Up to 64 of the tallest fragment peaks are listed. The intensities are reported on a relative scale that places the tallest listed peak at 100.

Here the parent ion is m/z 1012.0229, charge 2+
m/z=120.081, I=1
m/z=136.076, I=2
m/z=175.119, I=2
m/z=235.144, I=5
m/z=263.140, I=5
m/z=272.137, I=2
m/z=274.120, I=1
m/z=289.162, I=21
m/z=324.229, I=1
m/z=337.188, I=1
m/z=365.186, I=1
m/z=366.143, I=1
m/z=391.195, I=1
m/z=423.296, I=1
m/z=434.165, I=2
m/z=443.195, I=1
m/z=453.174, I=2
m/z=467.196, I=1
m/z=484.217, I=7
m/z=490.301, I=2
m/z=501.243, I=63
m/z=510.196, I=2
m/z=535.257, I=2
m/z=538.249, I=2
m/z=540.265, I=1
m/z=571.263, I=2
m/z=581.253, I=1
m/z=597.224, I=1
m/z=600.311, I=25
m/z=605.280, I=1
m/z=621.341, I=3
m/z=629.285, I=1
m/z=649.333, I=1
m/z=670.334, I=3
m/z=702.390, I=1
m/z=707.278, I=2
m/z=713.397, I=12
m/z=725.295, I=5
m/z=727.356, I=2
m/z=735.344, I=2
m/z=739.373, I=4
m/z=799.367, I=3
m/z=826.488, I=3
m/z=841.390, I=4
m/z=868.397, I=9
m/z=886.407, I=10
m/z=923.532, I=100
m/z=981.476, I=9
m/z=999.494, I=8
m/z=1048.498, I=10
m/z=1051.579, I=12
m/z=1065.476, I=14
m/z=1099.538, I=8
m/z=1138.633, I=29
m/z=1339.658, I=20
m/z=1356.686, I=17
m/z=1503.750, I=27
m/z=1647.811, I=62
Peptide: VYIGSFW[Dioxidation]SQPLLVPDNR
Assignment confidence: 90%
Precursor mass error: +5.0 ppm
Intensity explained: 79%
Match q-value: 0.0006
Taxon: Homo sapiens
Order taken from the database: V1-Y2, G4-S5, P14-D15
Annotated peaks: {"923.53": "y8", "501.24": "y4", "1647.81": "y14", "1138.63": "y10", "1503.75": "y12", "600.31": "y5", "289.16": "y2", "1339.66": "y11-NH3", "1356.69": "y11", "1051.58": "y9", "713.40": "y6", "484.22": "y4-NH3", "263.14": "b2", "235.14": "a2", "670.33": "y11-NH3++", "826.49": "y7", "136.08": "imm. Y", "272.14": "y2-NH3", "434.17": "W[Dioxidation]SQ internal", "175.12": "y1", "510.20": "GSFW[Dioxidation] internal", "324.23": "PLL internal", "120.08": "imm. F", "649.33": "b6-H2O", "366.14": "FW[Dioxidation] internal", "423.30": "PLLV internal"}

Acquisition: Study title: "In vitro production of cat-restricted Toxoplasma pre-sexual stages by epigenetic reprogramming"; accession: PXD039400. Species listed for the study: Homo sapiens and Toxoplasma gondii RH. Sample conditions: strain: RH AP2XII-1 mAID / AP2XI-2 mAID; material: infected human foreskin fibroblast cells; genotype: AP2XII-1 and AP2XI-2 conditional double knockdown (auxin-inducible degron); treatment: indole-3-acetic acid (AP2 depletion); time: 48 h; medium: DMEM with 10% fetal bovine serum. Digest: trypsin. For these measurements the instrument was Q Exactive HF.